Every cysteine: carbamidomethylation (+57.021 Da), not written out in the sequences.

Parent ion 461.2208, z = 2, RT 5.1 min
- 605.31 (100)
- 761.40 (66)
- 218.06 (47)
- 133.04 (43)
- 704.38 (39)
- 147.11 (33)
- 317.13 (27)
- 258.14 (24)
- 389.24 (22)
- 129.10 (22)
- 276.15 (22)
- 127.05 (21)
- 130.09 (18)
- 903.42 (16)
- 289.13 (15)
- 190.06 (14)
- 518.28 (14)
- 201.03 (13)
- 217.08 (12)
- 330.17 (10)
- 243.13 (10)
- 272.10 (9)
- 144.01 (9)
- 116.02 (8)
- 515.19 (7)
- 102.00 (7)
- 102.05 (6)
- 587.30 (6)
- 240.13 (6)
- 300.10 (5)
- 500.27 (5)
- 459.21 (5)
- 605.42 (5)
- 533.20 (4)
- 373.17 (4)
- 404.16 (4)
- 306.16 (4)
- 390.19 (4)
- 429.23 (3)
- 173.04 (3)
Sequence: CGVSELEK
Certainty: very high
Mods: only the fixed ones
Elemental formula: C37H64N10O15S
Calculated monoisotopic mass: 920.4273 Da
Intensity explained: 84%
Backbone bonds with an ion: 7 of 7
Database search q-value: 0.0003
Measured neutral mass: 920.427 Da
Peak assignments:
147.11,y1
276.15,y2
389.24,y3
518.28,y4
605.31,y5
704.38,y6
761.40,y7
218.06,b2
317.13,b3
404.16,b4
533.20,b5
129.10,y1-H2O
130.09,y1-NH3
258.14,y2-H2O
500.27,y4-H2O
587.30,y5-H2O
515.19,b5-H2O
133.04,a1
190.06,a2
289.13,a3
217.08,internal SE
243.13,internal EL
330.17,internal SEL
373.17,internal GVSE
429.23,internal VSEL
459.21,internal SELE
102.05,Imm-E

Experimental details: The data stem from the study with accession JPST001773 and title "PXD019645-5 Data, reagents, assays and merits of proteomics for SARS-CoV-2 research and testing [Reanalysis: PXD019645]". Deep-scale proteomes of cell line models used in SARS-CoV-2 research (Calu-3, Caco-2, ACE2-transfected A549, Vero E6) and proteome changes upon viral infection of Vero E6 cells, reanalysed here. Digestion protease: trypsin. The spectra were recorded on Orbitrap Fusion Lumos.